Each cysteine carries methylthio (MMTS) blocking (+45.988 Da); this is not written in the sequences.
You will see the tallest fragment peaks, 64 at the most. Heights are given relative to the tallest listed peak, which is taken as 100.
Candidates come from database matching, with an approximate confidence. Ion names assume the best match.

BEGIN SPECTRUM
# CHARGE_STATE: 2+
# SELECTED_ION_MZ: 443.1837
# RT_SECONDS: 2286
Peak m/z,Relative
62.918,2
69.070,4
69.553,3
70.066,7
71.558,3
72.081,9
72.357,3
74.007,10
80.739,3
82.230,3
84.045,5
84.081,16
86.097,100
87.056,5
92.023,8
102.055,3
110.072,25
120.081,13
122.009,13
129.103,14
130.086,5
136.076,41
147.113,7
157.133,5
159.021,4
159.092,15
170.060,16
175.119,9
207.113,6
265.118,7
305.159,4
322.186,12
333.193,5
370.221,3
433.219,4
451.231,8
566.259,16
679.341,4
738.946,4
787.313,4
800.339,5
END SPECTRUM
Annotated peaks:
* 175.12 = y1
* 322.19 = y2
* 451.23 = y3
* 566.26 = y4
* 679.34 = y5
* 305.16 = y2-NH3
* 433.22 = y3-H2O
* 122.01 = a1
* 84.05 = immonium E-H2O
* 86.10 = immonium L/I
* 102.06 = immonium E
* 120.08 = immonium F
Hits:
  CGIDEFR - 99%
Calculated monoisotopic mass: 884.3521 Da | Matched intensity: 44% | Bond coverage: 5 of 6 | Protein match: Very low-density lipoprotein receptor-like (LOC103518120, A0A3Q0JGI2) | Protein positions: 68-74 | Precursor neutral mass: 884.353 Da

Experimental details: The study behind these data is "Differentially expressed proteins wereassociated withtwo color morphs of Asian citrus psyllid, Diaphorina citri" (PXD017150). Source organism: Diaphorina citri. Enzyme used for proteolysis: trypsin. Measurements were performed with Q Exactive as the instrument.